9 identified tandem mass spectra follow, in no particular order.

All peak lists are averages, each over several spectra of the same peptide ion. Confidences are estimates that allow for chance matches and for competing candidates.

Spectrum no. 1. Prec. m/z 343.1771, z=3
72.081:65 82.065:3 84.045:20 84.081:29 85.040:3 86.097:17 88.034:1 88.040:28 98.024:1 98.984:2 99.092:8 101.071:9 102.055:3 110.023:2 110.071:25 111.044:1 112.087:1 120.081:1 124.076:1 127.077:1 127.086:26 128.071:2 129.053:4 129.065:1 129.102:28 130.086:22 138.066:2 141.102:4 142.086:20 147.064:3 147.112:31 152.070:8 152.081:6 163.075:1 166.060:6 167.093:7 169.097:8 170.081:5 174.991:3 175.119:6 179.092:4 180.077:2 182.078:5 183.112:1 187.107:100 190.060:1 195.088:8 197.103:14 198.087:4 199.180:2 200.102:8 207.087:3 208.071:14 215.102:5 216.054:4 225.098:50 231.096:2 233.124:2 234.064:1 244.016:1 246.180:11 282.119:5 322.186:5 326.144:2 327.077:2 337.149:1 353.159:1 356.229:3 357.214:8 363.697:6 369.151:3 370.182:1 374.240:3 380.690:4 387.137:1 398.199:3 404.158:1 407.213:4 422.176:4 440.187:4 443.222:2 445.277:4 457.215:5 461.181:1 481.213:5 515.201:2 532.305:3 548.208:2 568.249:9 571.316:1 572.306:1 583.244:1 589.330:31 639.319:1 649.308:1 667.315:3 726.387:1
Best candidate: DVSHGSAQVK
ID confidence: 0.99
Explained peaks: 147.112 = y1 | 246.180 = y2 | 374.240 = y3 | 445.277 = y4 | 532.305 = y5 | 589.330 = y6 | 726.387 = y7 | 363.697 = y7²⁺ | 407.213 = y8²⁺ | 215.102 = b2 | 583.244 = b6 | 129.102 = y1-H2O | 130.086 = y1-NH3 | 356.229 = y3-H2O | 357.214 = y3-NH3 | 571.316 = y6-H2O | 572.306 = y6-NH3 | 88.040 = a1 | 187.107 = a2 | 167.093 = int HG-CO | 195.088 = int HG | 197.103 = int SH-CO | 200.102 = int AQ | 207.087 = int SH-H2O | 225.098 = int SH | 282.119 = int SHG | 353.159 = int HGSA | 369.151 = int SHGS | 72.081 = V immonium | 84.045 = Q-NH3 immonium | 84.081 = K-NH3 immonium | 101.071 = Q immonium | 110.071 = H immonium

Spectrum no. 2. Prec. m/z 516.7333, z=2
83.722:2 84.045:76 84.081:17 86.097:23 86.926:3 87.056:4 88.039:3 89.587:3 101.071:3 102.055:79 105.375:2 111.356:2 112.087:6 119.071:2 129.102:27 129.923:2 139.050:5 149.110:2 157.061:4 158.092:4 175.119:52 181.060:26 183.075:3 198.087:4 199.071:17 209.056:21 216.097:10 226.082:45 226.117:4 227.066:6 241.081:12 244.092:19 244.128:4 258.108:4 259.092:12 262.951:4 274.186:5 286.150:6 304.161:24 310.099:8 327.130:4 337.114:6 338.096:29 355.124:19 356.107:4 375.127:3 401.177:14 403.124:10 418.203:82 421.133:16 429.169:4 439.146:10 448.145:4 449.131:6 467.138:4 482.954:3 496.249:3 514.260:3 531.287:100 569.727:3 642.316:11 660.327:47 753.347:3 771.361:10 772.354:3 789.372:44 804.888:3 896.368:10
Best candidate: ENEELNER
ID confidence: 0.99
Explained peaks: 175.119 = y1 | 304.161 = y2 | 418.203 = y3 | 531.287 = y4 | 660.327 = y5 | 789.372 = y6 | 244.092 = b2 | 158.092 = y1-NH3 | 286.150 = y2-H2O | 401.177 = y3-NH3 | 514.260 = y4-NH3 | 642.316 = y5-H2O | 771.361 = y6-H2O | 226.082 = b2-H2O | 227.066 = b2-NH3 | 355.124 = b3-H2O | 356.107 = b3-NH3 | 102.055 = a1 | 216.097 = a2 | 241.081 = int EE-H2O | 259.092 = int EE | 84.045 = E-H2O immonium | 86.097 = L/I immonium | 87.056 = N immonium | 112.087 = R-NH3 immonium | 772.354 = y6-H2O+i

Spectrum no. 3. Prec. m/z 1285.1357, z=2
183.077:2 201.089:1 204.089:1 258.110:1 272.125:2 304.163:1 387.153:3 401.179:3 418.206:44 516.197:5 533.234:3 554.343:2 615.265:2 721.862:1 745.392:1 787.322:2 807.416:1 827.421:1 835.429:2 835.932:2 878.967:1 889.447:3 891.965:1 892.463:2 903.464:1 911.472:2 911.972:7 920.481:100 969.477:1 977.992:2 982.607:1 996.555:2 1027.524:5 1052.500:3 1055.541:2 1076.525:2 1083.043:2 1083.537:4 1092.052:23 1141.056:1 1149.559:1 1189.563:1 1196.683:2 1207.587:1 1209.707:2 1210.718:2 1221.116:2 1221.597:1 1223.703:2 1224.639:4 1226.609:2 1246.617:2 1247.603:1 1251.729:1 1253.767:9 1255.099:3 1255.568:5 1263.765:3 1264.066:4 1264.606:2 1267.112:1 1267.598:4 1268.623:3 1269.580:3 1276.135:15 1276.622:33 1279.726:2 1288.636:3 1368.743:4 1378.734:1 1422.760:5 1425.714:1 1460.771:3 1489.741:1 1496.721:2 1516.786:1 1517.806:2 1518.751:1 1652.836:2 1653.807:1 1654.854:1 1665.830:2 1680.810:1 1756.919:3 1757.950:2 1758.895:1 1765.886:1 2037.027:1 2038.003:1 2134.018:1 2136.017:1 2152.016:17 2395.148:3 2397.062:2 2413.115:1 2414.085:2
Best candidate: SAAEEVDGLGVVRPHYGSVLDNER
ID confidence: 0.90
Explained peaks: 304.163 = y2 | 418.206 = y3 | 533.234 = y4 | 745.392 = y6 | 889.447 = y8 | 1052.500 = y9 | 1189.563 = y10 | 721.862 = y12²⁺ | 1517.806 = b15 | 1680.810 = b16 | 2037.027 = b20 | 2152.016 = b21 | 1076.525 = b21²⁺ | 2395.148 = b23 | 401.179 = y3-NH3 | 516.197 = y4-NH3 | 1268.623 = y11-H2O | 1269.580 = y11-NH3 | 1425.714 = y12-NH3 | 2134.018 = b21-H2O | 1652.836 = a16 | 1276.135 = p-H2O²⁺ | 1276.622 = p-NH3²⁺ | 272.125 = int AAE | 2038.003 = b20+i

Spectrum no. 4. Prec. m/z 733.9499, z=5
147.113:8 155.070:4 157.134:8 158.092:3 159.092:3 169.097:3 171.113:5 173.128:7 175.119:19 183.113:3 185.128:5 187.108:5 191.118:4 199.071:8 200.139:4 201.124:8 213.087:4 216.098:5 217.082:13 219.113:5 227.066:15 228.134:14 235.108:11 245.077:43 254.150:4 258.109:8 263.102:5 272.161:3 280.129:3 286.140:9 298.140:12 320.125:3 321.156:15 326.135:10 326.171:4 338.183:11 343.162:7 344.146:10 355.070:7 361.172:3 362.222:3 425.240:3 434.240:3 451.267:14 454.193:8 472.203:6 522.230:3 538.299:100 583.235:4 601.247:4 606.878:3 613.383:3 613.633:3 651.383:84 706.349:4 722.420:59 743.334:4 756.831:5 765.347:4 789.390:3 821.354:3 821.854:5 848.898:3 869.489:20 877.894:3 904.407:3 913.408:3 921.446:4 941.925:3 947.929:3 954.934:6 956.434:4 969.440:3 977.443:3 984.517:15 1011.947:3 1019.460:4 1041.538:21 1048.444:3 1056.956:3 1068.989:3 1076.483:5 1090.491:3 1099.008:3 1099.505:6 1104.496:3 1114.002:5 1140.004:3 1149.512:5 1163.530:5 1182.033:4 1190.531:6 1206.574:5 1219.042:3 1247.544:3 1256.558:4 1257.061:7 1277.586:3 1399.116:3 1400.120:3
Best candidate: EDVQETDTSQKDQSPASHEIATNLGDFAISLYR
ID confidence: 0.90
Explained peaks: 175.119 = y1 | 338.183 = y2 | 451.267 = y3 | 538.299 = y4 | 651.383 = y5 | 722.420 = y6 | 869.489 = y7 | 984.517 = y8 | 1041.538 = y9 | 245.077 = b2 | 344.146 = b3 | 472.203 = b4 | 601.247 = b5 | 1056.956 = b19²⁺ | 1256.558 = b23²⁺ | 1399.116 = b26²⁺ | 158.092 = y1-NH3 | 321.156 = y2-NH3 | 434.240 = y3-NH3 | 227.066 = b2-H2O | 326.135 = b3-H2O | 454.193 = b4-H2O | 583.235 = b5-H2O | 1048.444 = b19-NH3²⁺ | 1104.496 = b20-H2O²⁺ | 1140.004 = b21-H2O²⁺ | 1190.531 = b22-H2O²⁺ | 1247.544 = b23-H2O²⁺ | 217.082 = a2 | 157.134 = int IA-CO | 169.097 = int PA | 171.113 = int LG | 173.128 = int IS-CO | 183.113 = int IS-H2O | 185.128 = int IA | 191.118 = int FA-CO | 200.139 = int VQ-CO | 201.124 = int IS | 216.098 = int SQ | 219.113 = int FA | 228.134 = int VQ | 235.108 = int DF-CO | 254.150 = int AIS-H2O | 258.109 = int QE | 263.102 = int DF | 272.161 = int AIS | 286.140 = int LGD | 320.125 = int GDF | 343.162 = int DVQ | 522.230 = int PASHE | 1257.061 = b23²⁺+i

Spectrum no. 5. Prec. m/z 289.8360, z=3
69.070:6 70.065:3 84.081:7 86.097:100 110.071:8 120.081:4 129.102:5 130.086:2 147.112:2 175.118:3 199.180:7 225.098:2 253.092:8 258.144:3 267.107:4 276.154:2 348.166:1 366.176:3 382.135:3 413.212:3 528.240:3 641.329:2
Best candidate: IILDHEK
ID confidence: 0.99
Explained peaks: 147.112 = y1 | 276.154 = y2 | 413.212 = y3 | 528.240 = y4 | 641.329 = y5 | 129.102 = y1-H2O | 130.086 = y1-NH3 | 258.144 = y2-H2O | 199.180 = a2 | 225.098 = int DH-CO | 253.092 = int DH | 267.107 = int HE | 366.176 = int LDH | 382.135 = int DHE | 84.081 = K-NH3 immonium | 86.097 = L/I immonium | 110.071 = H immonium

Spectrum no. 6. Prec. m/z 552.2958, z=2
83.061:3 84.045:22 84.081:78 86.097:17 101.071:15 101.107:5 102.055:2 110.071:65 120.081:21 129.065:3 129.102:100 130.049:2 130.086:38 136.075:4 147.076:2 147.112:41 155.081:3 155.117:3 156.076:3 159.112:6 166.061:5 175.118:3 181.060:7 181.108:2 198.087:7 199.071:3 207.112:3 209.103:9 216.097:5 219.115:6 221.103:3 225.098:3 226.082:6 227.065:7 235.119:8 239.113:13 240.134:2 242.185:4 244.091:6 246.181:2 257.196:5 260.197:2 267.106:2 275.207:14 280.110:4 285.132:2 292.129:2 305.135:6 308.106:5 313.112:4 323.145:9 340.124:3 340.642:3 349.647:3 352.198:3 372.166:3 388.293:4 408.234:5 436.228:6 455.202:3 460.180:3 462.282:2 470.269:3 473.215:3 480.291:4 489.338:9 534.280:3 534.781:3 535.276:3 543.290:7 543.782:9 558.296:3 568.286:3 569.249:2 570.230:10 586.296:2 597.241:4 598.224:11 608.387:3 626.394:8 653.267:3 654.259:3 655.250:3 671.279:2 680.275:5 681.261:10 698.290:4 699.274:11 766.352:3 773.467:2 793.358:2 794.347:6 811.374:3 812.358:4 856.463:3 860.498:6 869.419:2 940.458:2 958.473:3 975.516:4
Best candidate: QDSFHTLKK
ID confidence: 0.99
Explained peaks: 147.112 = y1 | 275.207 = y2 | 388.293 = y3 | 489.338 = y4 | 626.394 = y5 | 773.467 = y6 | 860.498 = y7 | 975.516 = y8 | 244.091 = b2 | 129.102 = y1-H2O | 130.086 = y1-NH3 | 257.196 = y2-H2O | 608.387 = y5-H2O | 226.082 = b2-H2O | 227.065 = b2-NH3 | 313.112 = b3-H2O | 460.180 = b4-H2O | 597.241 = b5-H2O | 598.224 = b5-NH3 | 698.290 = b6-H2O | 699.274 = b6-NH3 | 349.647 = b6-H2O²⁺ | 811.374 = b7-H2O | 812.358 = b7-NH3 | 940.458 = b8-NH3 | 101.071 = a1 | 216.097 = a2 | 543.290 = p-H2O²⁺ | 543.782 = p-NH3²⁺ | 221.103 = int HT-H2O | 239.113 = int HT | 242.185 = int LK | 285.132 = int FH | 352.198 = int HTL | 372.166 = int SFH | 473.215 = int SFHT | 480.291 = int HTLK | 84.045 = Q-NH3 immonium | 84.081 = K-NH3 immonium | 86.097 = L/I immonium | 101.107 = K immonium | 110.071 = H immonium | 120.081 = F immonium

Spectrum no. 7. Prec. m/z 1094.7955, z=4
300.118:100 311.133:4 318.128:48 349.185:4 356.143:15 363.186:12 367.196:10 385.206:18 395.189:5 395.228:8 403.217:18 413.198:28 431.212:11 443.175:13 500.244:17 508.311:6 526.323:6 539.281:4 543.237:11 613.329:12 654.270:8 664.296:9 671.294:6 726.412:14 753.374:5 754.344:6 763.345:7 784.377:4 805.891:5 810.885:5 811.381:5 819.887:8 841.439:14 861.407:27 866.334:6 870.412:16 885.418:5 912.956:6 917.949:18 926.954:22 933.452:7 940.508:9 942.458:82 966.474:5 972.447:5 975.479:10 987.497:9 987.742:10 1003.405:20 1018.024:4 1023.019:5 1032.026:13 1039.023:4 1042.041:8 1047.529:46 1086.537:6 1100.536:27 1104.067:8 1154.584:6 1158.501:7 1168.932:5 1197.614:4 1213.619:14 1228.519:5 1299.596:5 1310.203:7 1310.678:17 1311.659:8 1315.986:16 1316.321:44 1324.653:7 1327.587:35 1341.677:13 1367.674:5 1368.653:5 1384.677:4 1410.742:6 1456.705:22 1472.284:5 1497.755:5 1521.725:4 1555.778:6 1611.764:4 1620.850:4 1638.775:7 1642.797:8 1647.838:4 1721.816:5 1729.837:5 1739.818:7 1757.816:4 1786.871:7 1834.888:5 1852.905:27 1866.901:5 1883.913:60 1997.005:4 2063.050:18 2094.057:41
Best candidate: ESTIPEESPNPDHPQVPTITLPLPGSSVDQLC[+57.0215]VDILHSEK
ID confidence: 0.99
Explained peaks: 363.186 = y3 | 500.244 = y4 | 613.329 = y5 | 726.412 = y6 | 841.439 = y7 | 940.508 = y8 | 1100.536 = y9 | 1213.619 = y10 | 1341.677 = y11 | 1456.705 = y12 | 1555.778 = y13 | 1642.797 = y14 | 1729.837 = y15 | 1786.871 = y16 | 1883.913 = y17 | 942.458 = y17²⁺ | 1997.005 = y18 | 2094.057 = y19 | 1047.529 = y19²⁺ | 1104.067 = y20²⁺ | 1154.584 = y21²⁺ | 1472.284 = y27²⁺ | 1197.614 = y33³⁺ | 1315.986 = y36³⁺ | 318.128 = b3 | 431.212 = b4 | 1367.674 = b26²⁺ | 1324.653 = y11-NH3 | 885.418 = y16-NH3²⁺ | 1866.901 = y17-NH3 | 933.452 = y17-H2O²⁺ | 1039.023 = y19-NH3²⁺ | 300.118 = b3-H2O | 413.198 = b4-H2O | 403.217 = a4 | 356.143 = int PEE | 443.175 = int PEES | 526.323 = int PTITL | 539.281 = int PLPGSS | 543.237 = int PGSSVD | 654.270 = int PEESPN | 1316.321 = y36³⁺+i

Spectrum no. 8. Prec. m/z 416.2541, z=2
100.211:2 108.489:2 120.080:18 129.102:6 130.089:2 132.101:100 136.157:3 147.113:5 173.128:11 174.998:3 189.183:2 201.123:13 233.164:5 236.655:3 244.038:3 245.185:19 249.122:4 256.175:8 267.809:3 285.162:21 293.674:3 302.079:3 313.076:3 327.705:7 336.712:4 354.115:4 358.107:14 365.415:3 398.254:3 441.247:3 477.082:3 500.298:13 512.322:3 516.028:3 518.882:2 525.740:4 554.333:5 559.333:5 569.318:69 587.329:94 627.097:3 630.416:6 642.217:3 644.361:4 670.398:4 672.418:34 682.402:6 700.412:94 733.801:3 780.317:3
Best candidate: MLSAALLL
ID confidence: 0.85
Explained peaks: 132.101 = y1 | 245.185 = y2 | 587.329 = b6 | 700.412 = b7 | 569.318 = b6-H2O | 682.402 = b7-H2O | 559.333 = a6 | 672.418 = a7 | 173.128 = int LS-CO | 201.123 = int LS

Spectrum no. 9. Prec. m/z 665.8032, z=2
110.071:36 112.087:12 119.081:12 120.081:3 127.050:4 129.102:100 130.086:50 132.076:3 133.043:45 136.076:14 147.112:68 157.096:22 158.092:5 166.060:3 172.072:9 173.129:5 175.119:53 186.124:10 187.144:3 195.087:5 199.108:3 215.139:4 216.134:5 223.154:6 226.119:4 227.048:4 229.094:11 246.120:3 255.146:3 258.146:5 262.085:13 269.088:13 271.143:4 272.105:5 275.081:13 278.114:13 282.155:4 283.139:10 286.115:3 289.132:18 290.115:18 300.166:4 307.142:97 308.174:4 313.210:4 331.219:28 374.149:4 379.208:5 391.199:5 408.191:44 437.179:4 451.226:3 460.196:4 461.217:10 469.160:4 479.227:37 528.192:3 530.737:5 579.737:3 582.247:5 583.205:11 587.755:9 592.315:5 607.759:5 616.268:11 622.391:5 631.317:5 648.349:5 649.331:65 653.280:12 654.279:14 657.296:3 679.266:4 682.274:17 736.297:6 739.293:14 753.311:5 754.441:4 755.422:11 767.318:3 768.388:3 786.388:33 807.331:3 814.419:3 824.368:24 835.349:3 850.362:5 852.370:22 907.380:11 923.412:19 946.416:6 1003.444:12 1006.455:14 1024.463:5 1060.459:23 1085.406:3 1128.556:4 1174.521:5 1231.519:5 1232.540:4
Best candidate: VGNGGC[+57.0215]HGLATC[+57.0215]K
ID confidence: 0.99
Explained peaks: 147.112 = y1 | 307.142 = y2 | 408.191 = y3 | 479.227 = y4 | 592.315 = y5 | 649.331 = y6 | 786.388 = y7 | 946.416 = y8 | 1003.444 = y9 | 1060.459 = y10 | 530.737 = y10²⁺ | 1174.521 = y11 | 587.755 = y11²⁺ | 1231.519 = y12 | 616.268 = y12²⁺ | 157.096 = b2 | 271.143 = b3 | 682.274 = b7 | 739.293 = b8 | 852.370 = b9 | 923.412 = b10 | 1024.463 = b11 | 130.086 = y1-NH3 | 289.132 = y2-H2O | 290.115 = y2-NH3 | 461.217 = y4-H2O | 631.317 = y6-H2O | 768.388 = y7-H2O | 607.759 = y12-NH3²⁺ | 528.192 = b6-NH3 | 835.349 = b9-NH3 | 1006.455 = b11-H2O | 129.102 = a2 | 654.279 = a7 | 657.296 = p-NH3²⁺ | 172.072 = int GN | 195.087 = int HG | 229.094 = int GNG | 262.085 = int TC[+57.0215] | 275.081 = int GGC[+57.0215] | 286.115 = int GNGG | 308.174 = int HGL | 379.208 = int HGLA | 110.071 = H immonium | 133.043 = C(cam) immonium | 1232.540 = y12+i

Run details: Organism of origin: Mus musculus. Acquired with HCD fragmentation.